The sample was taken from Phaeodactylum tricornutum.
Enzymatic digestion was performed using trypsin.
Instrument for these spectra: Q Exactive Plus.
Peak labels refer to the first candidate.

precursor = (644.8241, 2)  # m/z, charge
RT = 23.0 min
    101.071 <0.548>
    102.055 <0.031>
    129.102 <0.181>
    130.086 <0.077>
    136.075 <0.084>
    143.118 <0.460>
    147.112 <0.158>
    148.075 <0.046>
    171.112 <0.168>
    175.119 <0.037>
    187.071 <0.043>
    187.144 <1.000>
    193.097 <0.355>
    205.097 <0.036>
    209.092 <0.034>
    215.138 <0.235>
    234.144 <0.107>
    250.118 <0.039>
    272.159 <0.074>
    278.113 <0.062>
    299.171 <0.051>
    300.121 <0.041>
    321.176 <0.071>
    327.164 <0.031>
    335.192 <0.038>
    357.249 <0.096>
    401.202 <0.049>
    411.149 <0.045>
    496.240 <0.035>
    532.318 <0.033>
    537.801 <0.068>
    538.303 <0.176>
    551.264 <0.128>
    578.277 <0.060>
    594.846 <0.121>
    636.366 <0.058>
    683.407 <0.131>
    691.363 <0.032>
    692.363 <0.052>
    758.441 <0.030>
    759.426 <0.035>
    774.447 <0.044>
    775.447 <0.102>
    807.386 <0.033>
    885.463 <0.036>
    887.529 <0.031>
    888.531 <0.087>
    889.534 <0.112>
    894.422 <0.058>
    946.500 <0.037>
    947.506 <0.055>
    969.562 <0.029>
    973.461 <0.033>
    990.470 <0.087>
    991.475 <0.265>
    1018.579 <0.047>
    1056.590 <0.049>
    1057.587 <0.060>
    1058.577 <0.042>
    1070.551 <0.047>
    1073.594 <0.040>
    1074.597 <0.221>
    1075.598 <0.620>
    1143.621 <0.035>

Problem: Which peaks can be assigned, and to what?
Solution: immonium Q at 101.071, immonium E at 102.055, y1-H2O at 129.102, y1-NH3 at 130.086, a2 at 143.118, y1 at 147.112, b2 at 171.112, y2 at 234.144, b3 at 299.171, y3 at 335.192, y5 at 578.277, y6 at 691.363, y9 at 990.470

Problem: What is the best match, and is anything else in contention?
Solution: GIQPSDINETSK (firm)
Probably mixed in: TLGEISRPISSK, charge 2, m/z 644.37; its peaks: b2 at 215.138, b3 at 272.159, y3 at 321.176, b4 at 401.202, y7 at 774.447, y8 at 887.529, y10 at 1073.594